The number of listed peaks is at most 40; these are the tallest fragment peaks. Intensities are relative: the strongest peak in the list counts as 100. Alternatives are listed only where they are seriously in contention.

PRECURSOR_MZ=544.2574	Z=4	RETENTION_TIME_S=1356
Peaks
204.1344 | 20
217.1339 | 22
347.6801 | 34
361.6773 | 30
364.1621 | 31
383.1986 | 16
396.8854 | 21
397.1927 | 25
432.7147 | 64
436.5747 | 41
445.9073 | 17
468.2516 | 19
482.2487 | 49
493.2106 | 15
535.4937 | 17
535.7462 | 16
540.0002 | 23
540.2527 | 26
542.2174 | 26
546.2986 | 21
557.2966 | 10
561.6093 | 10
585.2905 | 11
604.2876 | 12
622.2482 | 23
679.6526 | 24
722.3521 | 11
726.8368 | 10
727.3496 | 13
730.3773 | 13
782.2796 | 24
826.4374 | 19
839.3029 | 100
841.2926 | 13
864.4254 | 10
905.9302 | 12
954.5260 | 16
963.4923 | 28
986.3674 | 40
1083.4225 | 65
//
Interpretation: HQRYHAAVKPFGC[Carbamidomethyl]EEC[Carbamidomethyl]GK - 99%
Mods: carbamidomethylation on C13 and carbamidomethylation on C16 | Chemical formula: C93H140N30O27S2 | Monoisotopic mass: 2172.9946 Da | Intensity explained: 75% | Bond coverage: 14 of 17 | From protein: Zinc finger protein 316 (ZNF316, A6NFI3) | Taxon: Homo sapiens | Measured neutral mass: 2173.000 Da | Stretches of unproven order: Q2-Y4, G17-K18
Annotated peaks:
839.3029  y7+
1083.4225  y9+
432.7147  b7++
482.2487  b8++
986.3674  y8+
364.1621  y3+
361.6773  b5++
963.4923  b8+
542.2174  y9++
540.2527  precursor-NH3++++ M+1
397.1927  b6++
782.2796  y6+
679.6526  y17+++
622.2482  y5+
540.0002  precursor-NH3++++
546.2986  b9++
396.8854  b10+++
204.1344  y2+
445.9073  b11+++
493.2106  y4+
604.2876  b15+++
905.9302  b15++
722.3521  b5+
585.2905  b4+
864.4254  b7+
557.2966  a4+
726.8368  y13++

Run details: Sample source (organism): Homo sapiens. Experimental condition: strain: U2OS; treatment: hydroxyurea; time: 2 h; extract: His10-SUMO-2 conjugate purification (denaturing). Proteins were cut into peptides with trypsin. MS/MS fragmentation: HCD.